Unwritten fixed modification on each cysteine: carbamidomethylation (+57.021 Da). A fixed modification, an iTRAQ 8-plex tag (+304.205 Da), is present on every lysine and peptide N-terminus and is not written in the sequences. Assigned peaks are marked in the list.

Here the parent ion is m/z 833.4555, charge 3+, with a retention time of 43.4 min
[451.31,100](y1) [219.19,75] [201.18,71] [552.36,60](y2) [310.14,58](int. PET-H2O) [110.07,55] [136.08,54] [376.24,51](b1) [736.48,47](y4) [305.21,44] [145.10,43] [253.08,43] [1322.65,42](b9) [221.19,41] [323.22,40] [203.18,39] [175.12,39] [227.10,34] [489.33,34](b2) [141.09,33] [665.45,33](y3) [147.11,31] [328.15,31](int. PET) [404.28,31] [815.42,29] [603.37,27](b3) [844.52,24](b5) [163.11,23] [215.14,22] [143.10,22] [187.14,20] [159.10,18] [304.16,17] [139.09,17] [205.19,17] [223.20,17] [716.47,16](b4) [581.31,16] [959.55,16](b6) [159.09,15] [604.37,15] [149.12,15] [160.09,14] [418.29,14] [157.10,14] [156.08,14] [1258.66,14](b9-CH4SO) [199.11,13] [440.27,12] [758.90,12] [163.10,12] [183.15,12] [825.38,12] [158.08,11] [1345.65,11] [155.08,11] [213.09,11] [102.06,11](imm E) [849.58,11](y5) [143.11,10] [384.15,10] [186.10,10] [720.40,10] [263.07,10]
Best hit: AINLQDM[Oxidation]TDPETIALTK
How sure: 98%
Close rivals: none
Modifications: oxidation on M7
Formula: C94[13C]14H184N26[15N]2O36S
Theoretical neutral mass: 2497.3559 Da
Mass error: -4.5 ppm
Backbone bonds with an ion: 12 of 16
From protein: Spermatogonial stem-cell renewal factor (C7M84_019389, A0A3R7P724)
Position in protein: 443-459
Precursor neutral mass: 2497.345 Da
Termini: one end was not made by the enzyme
Order taken from the database: M7-D9, P10-T12

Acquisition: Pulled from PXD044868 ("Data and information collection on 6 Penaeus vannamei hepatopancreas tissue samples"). In terms of species, the sample is from Penaeus vannamei. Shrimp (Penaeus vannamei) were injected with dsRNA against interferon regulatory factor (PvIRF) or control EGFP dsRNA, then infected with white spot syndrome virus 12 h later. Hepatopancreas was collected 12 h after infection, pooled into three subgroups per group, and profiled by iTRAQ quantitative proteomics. Cleaved with trypsin. The mass spectrometer used for acquisition was Q Exactive HF.